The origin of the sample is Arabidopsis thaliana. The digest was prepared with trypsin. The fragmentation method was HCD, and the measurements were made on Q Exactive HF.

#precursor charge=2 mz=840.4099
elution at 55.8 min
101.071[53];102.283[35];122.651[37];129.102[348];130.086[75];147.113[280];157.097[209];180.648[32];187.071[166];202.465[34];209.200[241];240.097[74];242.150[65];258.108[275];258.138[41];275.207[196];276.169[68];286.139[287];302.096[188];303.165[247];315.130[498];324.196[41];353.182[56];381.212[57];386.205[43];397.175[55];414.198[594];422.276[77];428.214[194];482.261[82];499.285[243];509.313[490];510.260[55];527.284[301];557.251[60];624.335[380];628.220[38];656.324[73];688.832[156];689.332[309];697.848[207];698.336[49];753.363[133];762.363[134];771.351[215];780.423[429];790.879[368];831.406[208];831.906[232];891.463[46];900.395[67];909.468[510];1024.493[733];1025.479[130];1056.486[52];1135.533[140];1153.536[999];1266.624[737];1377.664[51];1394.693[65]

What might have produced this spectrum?
VGEQLEDEGVDSFKK
Posterior probability: 99%
Alternative assignments: -

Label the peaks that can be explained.
101.07	immonium Q
129.10	a2
130.09	y1-NH3
147.11	y1
157.10	b2
187.07	internal GE
240.10	internal EQ-H2O
242.15	internal QL
258.11	internal EQ
275.21	y2
276.17	internal FK
286.14	b3
302.10	internal DEG
315.13	internal GEQ
386.21	a4
397.18	b4-NH3
414.20	b4
422.28	y3
428.21	internal GEQL
499.29	a5
509.31	y4
510.26	b5-NH3
527.28	b5
624.34	y5
656.32	b6
688.83	y12-H2O²⁺
689.33	y12-NH3²⁺
697.85	y12²⁺
753.36	y13-H2O²⁺
762.36	y13²⁺
771.35	b7
780.42	y7
790.88	y14²⁺
831.41	prec-H2O²⁺
831.91	prec-H2O²⁺ 13C
891.46	y8-H2O
900.40	b8
909.47	y8
1024.49	y9
1056.49	b10
1135.53	y10-H2O
1153.54	y10
1266.62	y11
1377.66	y12-NH3

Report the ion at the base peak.
The peak at m/z 1153.536 is y10: the last 10 residues (EDEGVDSFKK), charge 1+.